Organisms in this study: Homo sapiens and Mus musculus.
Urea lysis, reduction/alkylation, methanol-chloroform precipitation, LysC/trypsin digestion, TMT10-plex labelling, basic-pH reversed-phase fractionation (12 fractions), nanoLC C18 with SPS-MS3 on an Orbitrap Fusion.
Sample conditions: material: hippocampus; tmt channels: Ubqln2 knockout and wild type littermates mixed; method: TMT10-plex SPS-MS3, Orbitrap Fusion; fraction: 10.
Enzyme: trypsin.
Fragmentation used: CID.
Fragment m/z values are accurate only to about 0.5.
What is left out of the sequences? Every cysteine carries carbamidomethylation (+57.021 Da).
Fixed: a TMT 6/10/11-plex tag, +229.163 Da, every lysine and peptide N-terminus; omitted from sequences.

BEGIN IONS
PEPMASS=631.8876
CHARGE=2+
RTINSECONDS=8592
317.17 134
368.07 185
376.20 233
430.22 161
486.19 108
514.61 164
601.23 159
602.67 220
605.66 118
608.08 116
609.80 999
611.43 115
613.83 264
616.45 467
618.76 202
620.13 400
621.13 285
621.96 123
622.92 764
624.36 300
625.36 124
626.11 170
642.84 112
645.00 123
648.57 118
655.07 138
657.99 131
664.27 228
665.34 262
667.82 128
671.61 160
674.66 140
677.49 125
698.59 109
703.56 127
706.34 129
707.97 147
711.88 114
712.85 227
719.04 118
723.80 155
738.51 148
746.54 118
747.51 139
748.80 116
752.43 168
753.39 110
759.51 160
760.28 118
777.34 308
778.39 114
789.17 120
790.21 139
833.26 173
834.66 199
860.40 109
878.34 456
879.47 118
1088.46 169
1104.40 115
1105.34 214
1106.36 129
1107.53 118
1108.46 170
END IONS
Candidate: SISFLTPLR (50%); alternatively SLSFLTPLR (50%)
The I/L forms fit the peaks equally well.
Measured neutral mass: 1261.761 Da
Explained peaks, taking the likeliest candidate: 317.17 = b1, 368.07 = y3-NH3, 430.22 = b2, 486.19 = y4, 622.92 = prec-H2O²⁺, 664.27 = b4, 777.34 = b5, 778.39 = b5 iso1, 833.26 = y7, 860.40 = b6-H2O, 878.34 = b6, 879.47 = b6 iso1, 1088.46 = b8